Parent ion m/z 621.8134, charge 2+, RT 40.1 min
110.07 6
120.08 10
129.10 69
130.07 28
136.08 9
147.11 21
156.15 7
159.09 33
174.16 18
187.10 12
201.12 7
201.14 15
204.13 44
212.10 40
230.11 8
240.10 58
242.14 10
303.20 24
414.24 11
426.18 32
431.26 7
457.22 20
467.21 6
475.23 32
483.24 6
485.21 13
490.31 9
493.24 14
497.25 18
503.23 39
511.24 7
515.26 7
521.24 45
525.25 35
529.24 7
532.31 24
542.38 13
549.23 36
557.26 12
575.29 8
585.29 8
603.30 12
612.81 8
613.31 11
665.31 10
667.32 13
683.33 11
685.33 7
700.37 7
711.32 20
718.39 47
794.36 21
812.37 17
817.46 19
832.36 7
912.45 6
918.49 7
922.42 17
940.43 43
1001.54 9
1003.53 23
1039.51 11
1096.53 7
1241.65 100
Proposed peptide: QE[-18.0106]WVWTQVGK
Posterior probability: 0.90
Modifications: dehydration on E2 | Molecular formula: C59H83N15O15 | Calculated mass: 1241.6193 Da | Matched intensity: 50% | Bonds covered: 8 of 9 | Stretches of unproven order: Q1-E2
Fragment annotation: {"y1": 147.11, "y2": 204.13, "y3": 303.20, "y4": 431.26, "y5": 532.31, "y6": 718.39, "y7": 817.46, "y8": 1003.53, "b2": 240.10, "b3": 426.18, "b4": 525.25, "b5": 711.32, "b6": 812.37, "b7": 940.43, "b8": 1039.51, "b9": 1096.53, "y4-NH3": 414.24, "y6-H2O": 700.37, "b6-H2O": 794.36, "b7-H2O": 922.42, "a2": 212.10, "a4": 497.25, "a5": 683.33, "prec-H2O++": 612.81, "prec-NH3++": 613.31, "TQ internal": 230.11, "VWTQ internal": 515.26, "imm. W": 159.09}

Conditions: Protease for the digest: trypsin.